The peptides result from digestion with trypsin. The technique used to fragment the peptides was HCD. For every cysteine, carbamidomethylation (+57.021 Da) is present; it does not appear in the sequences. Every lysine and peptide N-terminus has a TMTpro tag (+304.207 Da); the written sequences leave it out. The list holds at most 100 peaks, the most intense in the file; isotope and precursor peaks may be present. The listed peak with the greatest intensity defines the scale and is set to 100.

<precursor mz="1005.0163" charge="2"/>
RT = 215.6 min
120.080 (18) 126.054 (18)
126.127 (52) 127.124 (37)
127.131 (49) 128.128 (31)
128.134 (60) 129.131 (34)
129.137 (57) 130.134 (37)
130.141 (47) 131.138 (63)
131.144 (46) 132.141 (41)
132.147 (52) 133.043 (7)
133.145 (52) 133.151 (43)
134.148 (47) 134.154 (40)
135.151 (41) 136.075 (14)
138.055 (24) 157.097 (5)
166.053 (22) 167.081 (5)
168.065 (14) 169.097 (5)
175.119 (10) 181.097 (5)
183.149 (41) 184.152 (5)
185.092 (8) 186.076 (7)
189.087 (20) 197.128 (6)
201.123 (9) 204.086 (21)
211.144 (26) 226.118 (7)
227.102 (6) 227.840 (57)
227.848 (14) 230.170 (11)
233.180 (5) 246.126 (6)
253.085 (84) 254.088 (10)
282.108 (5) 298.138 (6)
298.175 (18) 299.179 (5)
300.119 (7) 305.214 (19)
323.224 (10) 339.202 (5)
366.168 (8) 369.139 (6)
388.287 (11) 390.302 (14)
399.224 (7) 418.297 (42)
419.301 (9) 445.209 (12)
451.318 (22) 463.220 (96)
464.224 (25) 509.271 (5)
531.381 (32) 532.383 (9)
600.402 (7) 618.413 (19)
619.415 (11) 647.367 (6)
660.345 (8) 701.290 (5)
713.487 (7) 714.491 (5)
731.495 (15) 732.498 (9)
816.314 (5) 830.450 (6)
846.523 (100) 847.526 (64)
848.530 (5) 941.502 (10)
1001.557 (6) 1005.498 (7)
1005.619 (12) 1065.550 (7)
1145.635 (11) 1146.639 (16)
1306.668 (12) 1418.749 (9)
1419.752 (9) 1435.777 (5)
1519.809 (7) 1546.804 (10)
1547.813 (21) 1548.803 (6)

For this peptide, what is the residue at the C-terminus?
M, methionine.

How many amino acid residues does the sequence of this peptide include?
Residues: 15.

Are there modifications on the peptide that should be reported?
Yes, record oxidation on M15.

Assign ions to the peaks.
| m/z | ion |
|---|---|
| 166.053 | y1 |
| 253.085 | y2 |
| 366.168 | y3 |
| 463.220 | y4 |
| 418.297 | b1 |
| 531.381 | b2 |
| 618.413 | b3 |
| 731.495 | b4 |
| 846.523 | b5 |
| 1145.635 | b8 |
| 1418.749 | b10 |
| 1546.804 | b11 |
| 189.087 | y2-CH4SO |
| 399.224 | y4-CH4SO |
| 445.209 | y4-H2O |
| 600.402 | b3-H2O |
| 713.487 | b4-H2O |
| 390.302 | a1 |
| 157.097 | PS-CO internal |
| 167.081 | PS-H2O internal |
| 183.149 | PL-CO internal |
| 185.092 | PS internal |
| 201.123 | IS internal |
| 211.144 | PL internal |
| 226.118 | QP internal |
| 282.108 | DPS-H2O internal |
| 298.175 | PLS internal |
| 300.119 | DPS internal |
| 339.202 | LQP internal |
| 701.290 | PSDCLQ internal |
| 133.043 | Imm-C(cam) |
| 305.214 | cleaved tag |
| 126.127 | reporter |
| 127.124 | reporter |
| 127.131 | reporter |
| 128.128 | reporter |
| 128.134 | reporter |
| 129.131 | reporter |
| 129.137 | reporter |
| 130.134 | reporter |
| 130.141 | reporter |
| 131.138 | reporter |
| 131.144 | reporter |
| 132.141 | reporter |
| 132.147 | reporter |
| 133.145 | reporter |
| 133.151 | reporter |
| 134.148 | reporter |
| 134.154 | reporter |
| 135.151 | reporter |
| 184.152 | PL-CO internal isotope |
| 254.088 | y2 isotope |
| 299.179 | PLS internal isotope |
| 419.301 | b1 isotope |
| 464.224 | y4 isotope |
| 532.383 | b2 isotope |
| 619.415 | b3 isotope |
| 714.491 | b4-H2O isotope |
| 732.498 | b4 isotope |
| 847.526 | b5 isotope |
| 848.530 | b5 2nd isotope |
| 1419.752 | b10 isotope |

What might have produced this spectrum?
IISLDPSDCLQPLSM[+15.9949] (99%)

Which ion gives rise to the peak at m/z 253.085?
The ion y2 accounts for m/z 253.085: the last 2 residues (SM), charge 1+.

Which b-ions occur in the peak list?
b1, b2, b3, b4, b5, b8, b10 and b11.

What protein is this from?
Splicing factor 3B subunit 3 (SF3B3, Q15393), residues 616 to 630.

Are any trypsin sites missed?
None present.